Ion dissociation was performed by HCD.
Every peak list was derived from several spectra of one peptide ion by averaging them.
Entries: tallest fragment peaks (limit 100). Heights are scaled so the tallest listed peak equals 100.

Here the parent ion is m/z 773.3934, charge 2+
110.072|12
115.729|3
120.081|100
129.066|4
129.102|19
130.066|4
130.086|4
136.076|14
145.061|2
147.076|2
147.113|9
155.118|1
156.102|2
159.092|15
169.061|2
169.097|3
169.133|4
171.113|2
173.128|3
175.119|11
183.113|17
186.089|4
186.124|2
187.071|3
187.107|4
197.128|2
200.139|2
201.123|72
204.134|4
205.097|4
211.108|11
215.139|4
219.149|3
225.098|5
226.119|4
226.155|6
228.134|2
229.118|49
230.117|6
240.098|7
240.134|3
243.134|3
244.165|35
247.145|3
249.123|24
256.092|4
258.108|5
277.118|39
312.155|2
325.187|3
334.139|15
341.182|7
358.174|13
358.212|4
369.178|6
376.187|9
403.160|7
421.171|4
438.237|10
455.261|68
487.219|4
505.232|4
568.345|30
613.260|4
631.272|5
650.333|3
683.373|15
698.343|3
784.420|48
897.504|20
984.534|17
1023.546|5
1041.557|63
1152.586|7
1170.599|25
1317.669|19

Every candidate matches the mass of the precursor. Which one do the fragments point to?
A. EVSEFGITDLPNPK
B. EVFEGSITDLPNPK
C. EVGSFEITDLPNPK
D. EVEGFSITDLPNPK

Candidate B. How many b and y ions match? 10 for A, 15 for B, 10 for C and 12 for D.

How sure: 0.99
Labelled peaks:
* 120.081 = imm. F
* 201.123 = a2+
* 455.261 = y4+
* 1041.557 = y10+
* 229.118 = b2+
* 784.420 = y7+
* 277.118 = internal-FE
* 244.165 = y2+
* 568.345 = y5+
* 1170.599 = y11+
* 249.123 = internal-FE-CO
* 897.504 = y8+
* 129.102 = y1-H2O+
* 1317.669 = y12+
* 984.534 = y9+
* 683.373 = y6+
* 334.139 = internal-FEG
* 358.174 = b3-H2O+
* 211.108 = b2-H2O+
* 438.237 = y4-NH3+
* 147.113 = y1+
* 376.187 = b3+
* 1152.586 = y11-H2O+
* 341.182 = y3-NH3+
* 230.117 = b2+ 13C
* 226.155 = y2-H2O+
* 1023.546 = y10-H2O+
* 631.272 = b6-H2O+
* 215.139 = internal-IT
* 130.086 = y1-NH3+
* 505.232 = b4+
* 421.171 = internal-FEGS
* 487.219 = b4-H2O+
* 358.212 = y3+
* 650.333 = y12-H2O++
* 219.149 = internal-VF-CO
* 187.071 = internal-EG
* 325.187 = internal-LPN
* 247.145 = internal-VF
* 197.128 = internal-IT-H2O
* 169.061 = internal-EG-H2O
* 145.061 = internal-GS